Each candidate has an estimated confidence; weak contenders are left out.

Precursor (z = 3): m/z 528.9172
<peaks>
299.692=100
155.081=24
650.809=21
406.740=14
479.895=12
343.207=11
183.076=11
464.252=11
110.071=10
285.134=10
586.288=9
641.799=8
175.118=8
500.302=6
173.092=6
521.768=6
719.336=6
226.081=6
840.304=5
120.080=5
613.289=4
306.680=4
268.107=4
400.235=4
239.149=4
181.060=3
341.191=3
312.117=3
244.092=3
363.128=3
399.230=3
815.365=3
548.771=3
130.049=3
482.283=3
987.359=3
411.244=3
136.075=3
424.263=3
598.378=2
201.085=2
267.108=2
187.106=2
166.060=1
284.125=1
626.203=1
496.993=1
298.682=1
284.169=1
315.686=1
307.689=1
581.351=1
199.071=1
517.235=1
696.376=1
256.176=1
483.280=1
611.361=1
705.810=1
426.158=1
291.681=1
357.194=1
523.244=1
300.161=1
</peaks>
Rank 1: FHEEDDVDVRPAR
Estimated confidence: 0.99
Close rivals: -
Precursor error: -1.9 ppm; Cleavages seen: 9 of 12; Species: Homo sapiens; Order not shown by the fragments: V7-D8, V9-R10, P11-A12
Ion assignments:
<peaks>
299.692=100 [y5++]
155.081=24 [none]
650.809=21 [y11++]
406.740=14 [y7++]
479.895=12 [y12+++]
343.207=11 [y3]
183.076=11 [none]
464.252=11 [y8++]
110.071=10 [imm. H]
285.134=10 [b2]
586.288=9 [y10++]
641.799=8 [y11-H2O++]
175.118=8 [y1]
500.302=6 [none]
173.092=6 [none]
521.768=6 [y9++]
719.336=6 [y12++]
226.081=6 [none]
840.304=5 [none]
120.080=5 [imm. F]
613.289=4 [none]
306.680=4 [none]
268.107=4 [none]
400.235=4 [none]
239.149=4 [none]
181.060=3 [none]
341.191=3 [none]
312.117=3 [none]
244.092=3 [none]
363.128=3 [none]
399.230=3 [none]
815.365=3 [none]
548.771=3 [none]
130.049=3 [none]
482.283=3 [y4-NH3]
987.359=3 [b8]
411.244=3 [none]
136.075=3 [none]
424.263=3 [internal-VRPA]
598.378=2 [y5]
201.085=2 [none]
267.108=2 [internal-HE]
187.106=2 [none]
166.060=1 [none]
284.125=1 [none]
626.203=1 [none]
496.993=1 [none]
298.682=1 [none]
284.169=1 [none]
315.686=1 [none]
307.689=1 [none]
581.351=1 [y5-NH3]
199.071=1 [none]
517.235=1 [none]
696.376=1 [y6-NH3]
256.176=1 [internal-VR]
483.280=1 [none]
611.361=1 [none]
705.810=1 [b12++]
426.158=1 [none]
291.681=1 [none]
357.194=1 [none]
523.244=1 [precursor-NH3+++]
300.161=1 [none]
</peaks>

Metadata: Material from Homo sapiens was analysed. For these spectra the fragmentation method was HCD.